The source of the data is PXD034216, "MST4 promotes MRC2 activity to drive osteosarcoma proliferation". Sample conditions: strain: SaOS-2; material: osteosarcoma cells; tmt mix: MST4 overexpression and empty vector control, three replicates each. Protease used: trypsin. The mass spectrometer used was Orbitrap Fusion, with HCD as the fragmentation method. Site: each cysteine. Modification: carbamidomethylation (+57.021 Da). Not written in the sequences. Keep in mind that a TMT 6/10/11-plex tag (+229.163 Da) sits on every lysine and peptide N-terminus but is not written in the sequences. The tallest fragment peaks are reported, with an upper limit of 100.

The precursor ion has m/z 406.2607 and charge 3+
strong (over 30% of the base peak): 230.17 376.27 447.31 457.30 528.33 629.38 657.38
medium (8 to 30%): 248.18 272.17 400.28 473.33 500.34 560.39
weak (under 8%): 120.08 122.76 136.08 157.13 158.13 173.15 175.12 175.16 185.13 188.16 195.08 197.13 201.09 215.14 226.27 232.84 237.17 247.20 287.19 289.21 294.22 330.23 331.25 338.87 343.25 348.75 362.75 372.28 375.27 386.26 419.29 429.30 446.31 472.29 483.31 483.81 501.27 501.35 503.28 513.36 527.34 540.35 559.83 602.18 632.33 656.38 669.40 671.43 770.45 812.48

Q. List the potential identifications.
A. GLGAEIAK (prob. 99%)

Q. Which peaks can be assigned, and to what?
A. 157.13 is internal IA-CO; 185.13 is internal IA; 201.09 is internal AE; 230.17 is tag ion; 287.19 is b1; 376.27 is y1; 400.28 is b2; 429.30 is a3; 447.31 is y2; 457.30 is b3; 500.34 is a4; 528.33 is b4; 560.39 is y3; 629.38 is a5; 657.38 is b5; 671.43 is y4-H2O